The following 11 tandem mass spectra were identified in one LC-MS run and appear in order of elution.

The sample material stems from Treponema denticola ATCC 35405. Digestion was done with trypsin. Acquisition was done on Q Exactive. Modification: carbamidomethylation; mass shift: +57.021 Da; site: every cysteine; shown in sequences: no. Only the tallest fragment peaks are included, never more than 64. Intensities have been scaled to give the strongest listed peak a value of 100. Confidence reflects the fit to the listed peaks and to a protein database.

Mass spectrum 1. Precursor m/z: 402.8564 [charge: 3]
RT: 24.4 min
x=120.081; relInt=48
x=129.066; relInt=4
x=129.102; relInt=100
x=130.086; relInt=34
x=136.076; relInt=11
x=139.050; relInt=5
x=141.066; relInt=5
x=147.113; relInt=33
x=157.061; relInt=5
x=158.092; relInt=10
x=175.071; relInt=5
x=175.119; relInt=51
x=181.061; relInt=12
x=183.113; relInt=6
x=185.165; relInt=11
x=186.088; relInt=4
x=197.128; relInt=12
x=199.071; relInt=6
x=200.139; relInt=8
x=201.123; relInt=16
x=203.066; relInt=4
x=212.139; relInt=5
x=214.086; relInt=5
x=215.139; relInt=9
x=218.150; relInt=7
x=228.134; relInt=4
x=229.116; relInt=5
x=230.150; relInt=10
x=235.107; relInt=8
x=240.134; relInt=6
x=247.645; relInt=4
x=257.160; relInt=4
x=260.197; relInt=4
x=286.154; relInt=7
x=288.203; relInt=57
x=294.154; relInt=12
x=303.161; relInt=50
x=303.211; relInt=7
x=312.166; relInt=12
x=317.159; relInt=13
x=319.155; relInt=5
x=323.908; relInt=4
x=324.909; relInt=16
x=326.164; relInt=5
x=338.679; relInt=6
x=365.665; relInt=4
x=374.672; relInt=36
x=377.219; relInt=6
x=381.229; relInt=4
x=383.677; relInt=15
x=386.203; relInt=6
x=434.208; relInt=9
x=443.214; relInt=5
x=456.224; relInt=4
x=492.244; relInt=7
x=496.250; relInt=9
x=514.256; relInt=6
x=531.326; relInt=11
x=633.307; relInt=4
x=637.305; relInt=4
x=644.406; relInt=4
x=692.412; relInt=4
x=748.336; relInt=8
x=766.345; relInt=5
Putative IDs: {"ELRDHDFM(+15.99)K": "98%"}
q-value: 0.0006; Order taken from the database: E1-D4, F7-M8
Assignments:
147.113: y1
514.256: b4
326.164: b5 2+
766.345: b6
383.677: b6 2+
129.102: y1-H2O
130.086: y1-NH3
230.150: y2-CH4SO
377.219: y3-CH4SO
492.244: y4-CH4SO
496.250: b4-H2O
633.307: b5-H2O
317.159: b5-H2O 2+
748.336: b6-H2O
374.672: b6-H2O 2+
215.139: a2
120.081: immonium F

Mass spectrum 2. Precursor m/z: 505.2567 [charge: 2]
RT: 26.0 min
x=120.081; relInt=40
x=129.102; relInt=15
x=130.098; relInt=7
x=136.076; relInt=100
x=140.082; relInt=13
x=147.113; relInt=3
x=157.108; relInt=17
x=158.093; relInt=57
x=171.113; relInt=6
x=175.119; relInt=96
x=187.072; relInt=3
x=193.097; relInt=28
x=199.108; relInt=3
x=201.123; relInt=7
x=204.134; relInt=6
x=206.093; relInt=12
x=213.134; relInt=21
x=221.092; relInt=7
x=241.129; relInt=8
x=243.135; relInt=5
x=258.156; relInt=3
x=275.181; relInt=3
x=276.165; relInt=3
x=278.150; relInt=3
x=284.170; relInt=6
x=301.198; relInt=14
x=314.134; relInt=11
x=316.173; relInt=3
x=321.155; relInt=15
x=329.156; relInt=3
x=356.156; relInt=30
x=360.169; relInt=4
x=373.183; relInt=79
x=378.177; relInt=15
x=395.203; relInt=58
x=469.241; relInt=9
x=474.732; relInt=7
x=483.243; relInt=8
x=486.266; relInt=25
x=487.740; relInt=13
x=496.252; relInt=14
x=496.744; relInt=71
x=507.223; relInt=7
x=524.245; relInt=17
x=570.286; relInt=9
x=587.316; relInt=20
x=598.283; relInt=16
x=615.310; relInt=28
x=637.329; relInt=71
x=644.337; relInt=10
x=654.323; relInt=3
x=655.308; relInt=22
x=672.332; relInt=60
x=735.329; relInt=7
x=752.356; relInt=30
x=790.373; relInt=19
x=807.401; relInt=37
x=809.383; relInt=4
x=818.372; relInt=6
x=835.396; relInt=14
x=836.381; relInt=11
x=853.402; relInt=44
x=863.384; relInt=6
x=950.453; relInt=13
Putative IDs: {"RTDIEGYR": "99%"}
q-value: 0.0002; Order taken from the database: none
Assignments:
175.119: y1
395.203: y3
524.245: y4
637.329: y5
752.356: y6
853.402: y7
258.156: b2
373.183: b3
486.266: b4
615.310: b5
672.332: b6
835.396: b7
157.108: y1-H2O
158.093: y1-NH3
321.155: y2-NH3
378.177: y3-NH3
507.223: y4-NH3
735.329: y6-NH3
836.381: y7-NH3
241.129: b2-NH3
356.156: b3-NH3
469.241: b4-NH3
598.283: b5-NH3
654.323: b6-H2O
655.308: b6-NH3
818.372: b7-NH3
587.316: a5
644.337: a6
807.401: a7
496.252: precursor-H2O 2+
496.744: precursor-NH3 2+
187.072: internal EG
193.097: internal GY-CO
221.092: internal GY
243.135: internal IE
136.076: immonium Y

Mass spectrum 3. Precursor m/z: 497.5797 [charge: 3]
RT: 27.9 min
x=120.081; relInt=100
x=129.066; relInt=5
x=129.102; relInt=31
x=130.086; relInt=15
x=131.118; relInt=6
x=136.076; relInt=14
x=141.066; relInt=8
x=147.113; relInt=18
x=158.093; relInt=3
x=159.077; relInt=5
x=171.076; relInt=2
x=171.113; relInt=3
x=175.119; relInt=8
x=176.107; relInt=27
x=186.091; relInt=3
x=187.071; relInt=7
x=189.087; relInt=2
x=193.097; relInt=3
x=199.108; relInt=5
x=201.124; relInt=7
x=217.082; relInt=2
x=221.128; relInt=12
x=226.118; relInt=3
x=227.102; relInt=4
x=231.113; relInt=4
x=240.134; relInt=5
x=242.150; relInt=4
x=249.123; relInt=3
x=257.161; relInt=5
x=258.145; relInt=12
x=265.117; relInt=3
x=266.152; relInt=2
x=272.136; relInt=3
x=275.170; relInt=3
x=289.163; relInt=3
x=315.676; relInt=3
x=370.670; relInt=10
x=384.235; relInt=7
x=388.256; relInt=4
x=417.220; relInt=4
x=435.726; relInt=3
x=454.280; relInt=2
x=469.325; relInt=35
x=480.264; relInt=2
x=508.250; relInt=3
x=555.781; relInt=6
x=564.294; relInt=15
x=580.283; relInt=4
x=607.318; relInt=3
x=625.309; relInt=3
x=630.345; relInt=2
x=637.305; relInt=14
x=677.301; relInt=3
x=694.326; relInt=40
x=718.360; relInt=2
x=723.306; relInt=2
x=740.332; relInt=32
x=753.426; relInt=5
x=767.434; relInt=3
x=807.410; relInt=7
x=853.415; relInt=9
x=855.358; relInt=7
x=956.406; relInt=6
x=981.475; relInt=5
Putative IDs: {"FTDPQRNEDLQK": "90%"}
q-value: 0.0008; Order taken from the database: F1-T2, P4-D9
Assignments:
147.113: y1
275.170: y2
388.256: y3
564.294: y9 2+
249.123: b2
129.102: y1-H2O
130.086: y1-NH3
257.161: y2-H2O
258.145: y2-NH3
555.781: y9-NH3 2+
231.113: b2-H2O
221.128: a2
625.309: internal PQRNE
740.332: internal PQRNED
120.081: immonium F

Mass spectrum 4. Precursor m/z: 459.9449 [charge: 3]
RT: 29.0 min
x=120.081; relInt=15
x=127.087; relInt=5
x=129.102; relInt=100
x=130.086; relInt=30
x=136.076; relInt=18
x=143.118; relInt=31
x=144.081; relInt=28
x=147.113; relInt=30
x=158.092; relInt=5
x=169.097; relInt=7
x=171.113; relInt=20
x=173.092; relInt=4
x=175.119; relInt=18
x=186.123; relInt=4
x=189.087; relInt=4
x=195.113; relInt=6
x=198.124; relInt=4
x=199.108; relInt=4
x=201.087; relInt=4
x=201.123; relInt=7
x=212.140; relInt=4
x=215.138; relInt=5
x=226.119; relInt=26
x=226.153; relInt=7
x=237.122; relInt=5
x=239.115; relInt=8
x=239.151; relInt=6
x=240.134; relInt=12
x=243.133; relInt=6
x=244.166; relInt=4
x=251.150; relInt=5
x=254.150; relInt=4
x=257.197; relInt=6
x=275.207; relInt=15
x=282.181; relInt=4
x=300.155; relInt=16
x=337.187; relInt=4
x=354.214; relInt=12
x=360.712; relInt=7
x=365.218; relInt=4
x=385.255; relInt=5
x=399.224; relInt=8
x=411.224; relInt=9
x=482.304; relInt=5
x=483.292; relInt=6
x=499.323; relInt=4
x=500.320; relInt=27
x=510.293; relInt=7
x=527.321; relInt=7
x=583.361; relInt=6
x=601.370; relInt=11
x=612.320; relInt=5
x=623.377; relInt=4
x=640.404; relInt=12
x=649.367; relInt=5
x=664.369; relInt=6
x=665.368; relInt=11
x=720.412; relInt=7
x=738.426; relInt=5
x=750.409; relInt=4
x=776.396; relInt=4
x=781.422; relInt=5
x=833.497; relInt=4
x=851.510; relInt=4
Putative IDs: {"KGLEVLHTPQKK": "99%"}
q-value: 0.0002; Order taken from the database: K1-G2, L3-V5, P9-Q10
Assignments:
147.113: y1
275.207: y2
500.320: y4
601.370: y5
738.426: y6
851.510: y7
186.123: b2
527.321: b5
640.404: b6
129.102: y1-H2O
130.086: y1-NH3
257.197: y2-H2O
385.255: y3-H2O
483.292: y4-NH3
583.361: y5-H2O
720.412: y6-H2O
360.712: y6-H2O 2+
833.497: y7-H2O
169.097: b2-NH3
282.181: b3-NH3
411.224: b4-NH3
510.293: b5-NH3
623.377: b6-NH3
499.323: a5
300.155: internal GLE
354.214: internal PQK
399.224: internal GLEV

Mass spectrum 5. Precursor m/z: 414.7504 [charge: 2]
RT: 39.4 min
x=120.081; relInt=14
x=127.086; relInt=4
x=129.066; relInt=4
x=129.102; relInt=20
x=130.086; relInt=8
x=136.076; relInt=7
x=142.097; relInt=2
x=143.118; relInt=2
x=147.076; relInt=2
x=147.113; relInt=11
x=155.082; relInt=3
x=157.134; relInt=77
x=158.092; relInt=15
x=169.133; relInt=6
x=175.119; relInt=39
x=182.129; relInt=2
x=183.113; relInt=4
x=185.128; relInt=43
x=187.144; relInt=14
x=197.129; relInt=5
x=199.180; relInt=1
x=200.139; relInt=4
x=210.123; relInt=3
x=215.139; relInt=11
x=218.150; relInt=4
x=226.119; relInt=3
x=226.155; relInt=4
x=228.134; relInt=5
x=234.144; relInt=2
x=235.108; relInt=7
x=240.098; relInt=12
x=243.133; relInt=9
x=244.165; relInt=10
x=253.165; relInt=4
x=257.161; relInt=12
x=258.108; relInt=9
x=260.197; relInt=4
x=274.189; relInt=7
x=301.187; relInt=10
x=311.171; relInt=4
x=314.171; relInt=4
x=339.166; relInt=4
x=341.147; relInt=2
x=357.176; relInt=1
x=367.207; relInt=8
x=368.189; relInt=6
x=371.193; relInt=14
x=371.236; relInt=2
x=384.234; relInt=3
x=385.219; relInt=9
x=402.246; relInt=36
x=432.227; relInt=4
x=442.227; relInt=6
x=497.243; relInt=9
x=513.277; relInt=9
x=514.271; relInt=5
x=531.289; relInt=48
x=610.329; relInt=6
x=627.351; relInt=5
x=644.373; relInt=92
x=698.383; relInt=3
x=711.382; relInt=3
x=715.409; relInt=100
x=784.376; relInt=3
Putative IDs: {"IALEQVR": "99%"}
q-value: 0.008; Order taken from the database: none
Assignments:
175.119: y1
274.189: y2
402.246: y3
531.289: y4
644.373: y5
715.409: y6
185.128: b2
158.092: y1-NH3
257.161: y2-NH3
384.234: y3-H2O
385.219: y3-NH3
513.277: y4-H2O
627.351: y5-NH3
698.383: y6-NH3
157.134: a2
200.139: internal QV-CO
215.139: internal LE-CO
228.134: internal QV
240.098: internal EQ-H2O
243.133: internal LE
258.108: internal EQ
314.171: internal ALE
339.166: internal EQV-H2O
357.176: internal EQV
371.193: internal LEQ
442.227: internal ALEQ

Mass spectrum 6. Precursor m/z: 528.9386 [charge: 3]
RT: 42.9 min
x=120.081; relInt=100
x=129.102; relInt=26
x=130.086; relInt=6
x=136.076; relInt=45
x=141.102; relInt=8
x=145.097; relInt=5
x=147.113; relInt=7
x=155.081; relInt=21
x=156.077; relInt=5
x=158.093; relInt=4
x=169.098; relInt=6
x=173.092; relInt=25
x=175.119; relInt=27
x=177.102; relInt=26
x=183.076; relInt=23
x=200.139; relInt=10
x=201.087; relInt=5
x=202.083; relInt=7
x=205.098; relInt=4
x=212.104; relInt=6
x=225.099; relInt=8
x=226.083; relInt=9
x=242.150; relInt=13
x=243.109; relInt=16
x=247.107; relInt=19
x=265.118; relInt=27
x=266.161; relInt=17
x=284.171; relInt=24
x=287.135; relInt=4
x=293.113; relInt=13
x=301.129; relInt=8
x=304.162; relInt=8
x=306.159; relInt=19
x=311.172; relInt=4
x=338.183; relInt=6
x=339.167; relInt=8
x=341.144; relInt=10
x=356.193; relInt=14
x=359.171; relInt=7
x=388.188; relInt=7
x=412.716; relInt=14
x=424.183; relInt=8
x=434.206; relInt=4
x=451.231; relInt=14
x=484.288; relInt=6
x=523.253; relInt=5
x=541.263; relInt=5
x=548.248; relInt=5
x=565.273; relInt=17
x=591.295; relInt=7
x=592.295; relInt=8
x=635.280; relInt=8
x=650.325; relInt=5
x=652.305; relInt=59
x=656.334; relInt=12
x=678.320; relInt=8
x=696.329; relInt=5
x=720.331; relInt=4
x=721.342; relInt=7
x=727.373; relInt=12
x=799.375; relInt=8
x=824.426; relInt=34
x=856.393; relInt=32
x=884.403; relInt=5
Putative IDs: {"EYIQNLPAGDTVHK": "99%"}
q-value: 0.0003; Order taken from the database: E1-Y2, I3-L6, G9-D10, T11-V12
Assignments:
147.113: y1
284.171: y2
484.288: y4
656.334: y6
727.373: y7
824.426: y8
412.716: y8 2+
293.113: b2
129.102: y1-H2O
130.086: y1-NH3
266.161: y2-H2O
388.188: b3-H2O
265.118: a2
338.183: internal TVH
341.144: internal PAGD
356.193: internal IQN
541.263: internal PAGDTV
136.076: immonium Y

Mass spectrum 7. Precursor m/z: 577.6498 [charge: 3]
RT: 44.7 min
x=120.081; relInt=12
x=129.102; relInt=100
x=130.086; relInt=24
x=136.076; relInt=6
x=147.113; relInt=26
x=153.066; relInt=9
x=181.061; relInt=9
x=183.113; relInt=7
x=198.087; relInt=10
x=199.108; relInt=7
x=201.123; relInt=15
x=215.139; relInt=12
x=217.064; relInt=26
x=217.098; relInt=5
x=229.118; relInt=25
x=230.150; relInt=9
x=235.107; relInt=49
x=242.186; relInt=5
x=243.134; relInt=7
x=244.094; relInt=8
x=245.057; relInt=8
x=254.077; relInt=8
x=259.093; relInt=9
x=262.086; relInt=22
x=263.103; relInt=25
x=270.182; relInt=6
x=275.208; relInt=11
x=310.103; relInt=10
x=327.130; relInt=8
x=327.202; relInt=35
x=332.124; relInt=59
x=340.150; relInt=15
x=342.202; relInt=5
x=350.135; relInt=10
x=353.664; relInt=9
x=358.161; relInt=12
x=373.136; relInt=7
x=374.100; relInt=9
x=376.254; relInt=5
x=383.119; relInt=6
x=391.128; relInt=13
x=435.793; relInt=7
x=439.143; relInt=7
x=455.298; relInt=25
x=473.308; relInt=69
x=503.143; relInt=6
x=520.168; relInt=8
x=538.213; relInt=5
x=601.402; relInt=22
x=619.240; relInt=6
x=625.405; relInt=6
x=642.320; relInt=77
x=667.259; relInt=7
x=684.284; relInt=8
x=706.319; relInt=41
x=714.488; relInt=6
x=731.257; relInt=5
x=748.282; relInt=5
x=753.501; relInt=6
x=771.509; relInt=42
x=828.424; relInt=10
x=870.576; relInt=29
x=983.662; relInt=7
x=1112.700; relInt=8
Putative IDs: {"M(+15.99)NEEVEIVGIKPTKK": "99%"}
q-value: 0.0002; Order taken from the database: M1-N2
Assignments:
147.113: y1
275.208: y2
376.254: y3
473.308: y4
601.402: y5
714.488: y6
771.509: y7
870.576: y8
435.793: y8 2+
983.662: y9
1112.700: y10
262.086: b2
391.128: b3
520.168: b4
619.240: b5
748.282: b6
129.102: y1-H2O
130.086: y1-NH3
455.298: y4-H2O
753.501: y7-H2O
198.087: b2-CH4SO
245.057: b2-NH3
327.130: b3-CH4SO
374.100: b3-NH3
503.143: b4-NH3
684.284: b6-CH4SO
731.257: b6-NH3
270.182: internal IVG
327.202: internal KPT
340.150: internal EEV-H2O
342.202: internal VEI
358.161: internal EEV
373.136: internal NEE

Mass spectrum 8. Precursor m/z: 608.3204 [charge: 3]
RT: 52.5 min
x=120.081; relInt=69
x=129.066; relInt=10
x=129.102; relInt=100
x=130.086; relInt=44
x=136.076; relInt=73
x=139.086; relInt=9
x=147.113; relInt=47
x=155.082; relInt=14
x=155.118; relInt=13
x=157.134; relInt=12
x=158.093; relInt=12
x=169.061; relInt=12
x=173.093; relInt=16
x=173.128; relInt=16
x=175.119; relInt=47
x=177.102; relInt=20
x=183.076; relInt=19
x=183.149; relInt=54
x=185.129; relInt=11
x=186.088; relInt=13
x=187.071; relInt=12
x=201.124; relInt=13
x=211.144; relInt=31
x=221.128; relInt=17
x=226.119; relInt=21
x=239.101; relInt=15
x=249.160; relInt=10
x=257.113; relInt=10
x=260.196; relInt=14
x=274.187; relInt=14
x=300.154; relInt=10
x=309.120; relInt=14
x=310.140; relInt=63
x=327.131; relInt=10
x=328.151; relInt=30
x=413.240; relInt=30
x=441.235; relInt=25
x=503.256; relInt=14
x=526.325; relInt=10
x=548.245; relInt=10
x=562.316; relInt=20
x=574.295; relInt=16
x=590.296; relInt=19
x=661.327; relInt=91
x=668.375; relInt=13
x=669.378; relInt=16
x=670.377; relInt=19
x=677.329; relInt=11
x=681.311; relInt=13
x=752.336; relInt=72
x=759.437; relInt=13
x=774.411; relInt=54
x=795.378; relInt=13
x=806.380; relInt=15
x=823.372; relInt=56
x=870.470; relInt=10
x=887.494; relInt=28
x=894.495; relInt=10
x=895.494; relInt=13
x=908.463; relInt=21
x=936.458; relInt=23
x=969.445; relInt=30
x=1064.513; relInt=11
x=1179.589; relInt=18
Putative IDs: {"GFFREDALQADKNAIK": "90%"}
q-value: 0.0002; Order taken from the database: G1-D6, A10-A14
Assignments:
147.113: y1
260.196: y2
759.437: y7
887.494: y8
752.336: b6
823.372: b7
936.458: b8
1064.513: b9
129.102: y1-H2O
130.086: y1-NH3
870.470: y8-NH3
177.102: a2
795.378: a7
908.463: a8
300.154: internal DAL
548.245: internal FRED
120.081: immonium F

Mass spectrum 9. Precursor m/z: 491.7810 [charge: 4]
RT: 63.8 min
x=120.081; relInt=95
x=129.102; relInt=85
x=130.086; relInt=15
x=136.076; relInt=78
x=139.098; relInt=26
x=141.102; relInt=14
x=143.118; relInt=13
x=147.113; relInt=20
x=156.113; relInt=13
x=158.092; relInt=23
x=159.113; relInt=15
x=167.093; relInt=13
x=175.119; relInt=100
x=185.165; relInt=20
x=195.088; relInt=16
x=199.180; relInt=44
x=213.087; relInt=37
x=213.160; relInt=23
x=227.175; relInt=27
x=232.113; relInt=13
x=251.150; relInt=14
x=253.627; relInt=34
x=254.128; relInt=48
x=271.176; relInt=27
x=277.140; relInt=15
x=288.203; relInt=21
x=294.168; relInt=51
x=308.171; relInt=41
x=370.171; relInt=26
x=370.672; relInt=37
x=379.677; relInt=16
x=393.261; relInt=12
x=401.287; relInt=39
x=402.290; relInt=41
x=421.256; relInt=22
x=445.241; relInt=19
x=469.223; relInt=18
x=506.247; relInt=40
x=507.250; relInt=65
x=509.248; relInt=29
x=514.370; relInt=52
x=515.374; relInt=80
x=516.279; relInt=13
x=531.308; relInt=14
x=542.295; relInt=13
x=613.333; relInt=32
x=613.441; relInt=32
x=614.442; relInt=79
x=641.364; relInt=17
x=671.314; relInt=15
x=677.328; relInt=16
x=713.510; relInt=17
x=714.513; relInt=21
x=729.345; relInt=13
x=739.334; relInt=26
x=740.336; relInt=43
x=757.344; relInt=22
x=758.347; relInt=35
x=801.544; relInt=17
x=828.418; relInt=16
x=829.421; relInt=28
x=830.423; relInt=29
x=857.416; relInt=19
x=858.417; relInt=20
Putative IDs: {"GLKENVIIGHLIPAGTGM(+15.99)K": "90%"}
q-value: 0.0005; Order taken from the database: G1-N5, I7-H10, P13-M18
Assignments:
147.113: y1
677.328: y7
542.295: b5
641.364: b6
531.308: b10 2+
129.102: y1-H2O
130.086: y1-NH3
445.241: y5-CH4SO
516.279: y6-CH4SO
613.333: y7-CH4SO
141.102: b3-H2O 2+
143.118: a2

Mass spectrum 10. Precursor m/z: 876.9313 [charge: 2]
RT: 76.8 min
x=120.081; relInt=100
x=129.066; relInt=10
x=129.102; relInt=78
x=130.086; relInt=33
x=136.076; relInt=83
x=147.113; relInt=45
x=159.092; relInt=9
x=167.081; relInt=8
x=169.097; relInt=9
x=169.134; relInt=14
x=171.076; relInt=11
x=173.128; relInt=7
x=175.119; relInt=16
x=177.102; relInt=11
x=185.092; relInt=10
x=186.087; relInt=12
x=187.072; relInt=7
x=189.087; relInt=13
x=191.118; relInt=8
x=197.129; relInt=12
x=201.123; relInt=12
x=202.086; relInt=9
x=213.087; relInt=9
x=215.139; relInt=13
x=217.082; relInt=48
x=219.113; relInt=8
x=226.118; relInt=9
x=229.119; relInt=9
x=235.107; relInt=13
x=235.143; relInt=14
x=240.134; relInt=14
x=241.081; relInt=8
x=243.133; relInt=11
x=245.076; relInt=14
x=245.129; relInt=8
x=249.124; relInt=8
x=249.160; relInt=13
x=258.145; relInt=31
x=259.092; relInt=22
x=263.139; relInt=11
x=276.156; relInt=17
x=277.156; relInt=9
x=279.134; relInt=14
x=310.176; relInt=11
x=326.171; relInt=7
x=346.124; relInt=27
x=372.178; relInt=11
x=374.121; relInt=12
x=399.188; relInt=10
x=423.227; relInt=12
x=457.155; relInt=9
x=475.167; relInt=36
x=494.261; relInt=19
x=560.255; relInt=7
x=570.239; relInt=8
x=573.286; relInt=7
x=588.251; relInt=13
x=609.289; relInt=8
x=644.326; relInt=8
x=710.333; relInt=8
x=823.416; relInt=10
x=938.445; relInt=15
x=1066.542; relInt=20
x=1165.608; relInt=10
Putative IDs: {"TDEELVKDLTDAFEK": "99%"}
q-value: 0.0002; Order taken from the database: T1-D2
Assignments:
147.113: y1
276.156: y2
423.227: y3
494.261: y4
609.289: y5
710.333: y6
823.416: y7
938.445: y8
1066.542: y9
1165.608: y10
217.082: b2
346.124: b3
475.167: b4
588.251: b5
129.102: y1-H2O
130.086: y1-NH3
258.145: y2-H2O
457.155: b4-H2O
570.239: b5-H2O
189.087: a2
560.255: a5
187.072: internal DA
191.118: internal AF-CO
197.129: internal LT-H2O
201.123: internal DL-CO
215.139: internal LT
219.113: internal AF
229.119: internal DL
241.081: internal EE-H2O
243.133: internal EL
245.076: internal DE
259.092: internal EE
372.178: internal EEL
374.121: internal DEE
120.081: immonium F

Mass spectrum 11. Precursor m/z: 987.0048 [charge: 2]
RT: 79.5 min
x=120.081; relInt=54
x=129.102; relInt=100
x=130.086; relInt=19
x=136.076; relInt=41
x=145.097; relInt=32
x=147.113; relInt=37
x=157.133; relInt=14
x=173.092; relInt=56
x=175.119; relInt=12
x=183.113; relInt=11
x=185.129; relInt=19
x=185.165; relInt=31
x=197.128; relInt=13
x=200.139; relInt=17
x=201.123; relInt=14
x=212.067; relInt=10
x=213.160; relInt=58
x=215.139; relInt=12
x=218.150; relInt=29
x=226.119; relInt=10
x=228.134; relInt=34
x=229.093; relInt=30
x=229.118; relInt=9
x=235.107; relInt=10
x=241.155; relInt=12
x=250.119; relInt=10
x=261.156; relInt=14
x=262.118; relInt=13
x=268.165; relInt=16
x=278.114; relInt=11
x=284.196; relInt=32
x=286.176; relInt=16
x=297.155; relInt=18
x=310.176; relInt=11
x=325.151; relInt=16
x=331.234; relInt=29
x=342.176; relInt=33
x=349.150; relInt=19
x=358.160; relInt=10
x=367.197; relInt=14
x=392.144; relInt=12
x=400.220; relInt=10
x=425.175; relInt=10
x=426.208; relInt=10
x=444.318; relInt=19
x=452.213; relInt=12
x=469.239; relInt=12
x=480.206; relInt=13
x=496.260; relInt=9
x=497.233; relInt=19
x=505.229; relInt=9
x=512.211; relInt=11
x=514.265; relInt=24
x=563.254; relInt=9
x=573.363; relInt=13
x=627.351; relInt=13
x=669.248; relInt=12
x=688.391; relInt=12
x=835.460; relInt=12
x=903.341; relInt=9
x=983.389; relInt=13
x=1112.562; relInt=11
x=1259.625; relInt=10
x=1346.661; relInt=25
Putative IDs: {"TALNNISFNYFDEILAK": "99%"}
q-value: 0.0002; Order taken from the database: T1-A2, N9-Y10
Assignments:
147.113: y1
218.150: y2
331.234: y3
444.318: y4
573.363: y5
688.391: y6
835.460: y7
1112.562: y9
1259.625: y10
1346.661: y11
173.092: b2
286.176: b3
400.220: b4
514.265: b5
627.351: b6
129.102: y1-H2O
130.086: y1-NH3
200.139: y2-H2O
201.123: y2-NH3
268.165: b3-H2O
497.233: b5-NH3
145.097: a2
157.133: internal AL-CO
185.129: internal AL
228.134: internal LN
229.093: internal NN
235.107: internal SF
250.119: internal NY-CO
262.118: internal FN
278.114: internal NY
342.176: internal LNN
349.150: internal SFN
358.160: internal DEI
392.144: internal FDE
505.229: internal FDEI
512.211: internal SFNY
120.081: immonium F
136.076: immonium Y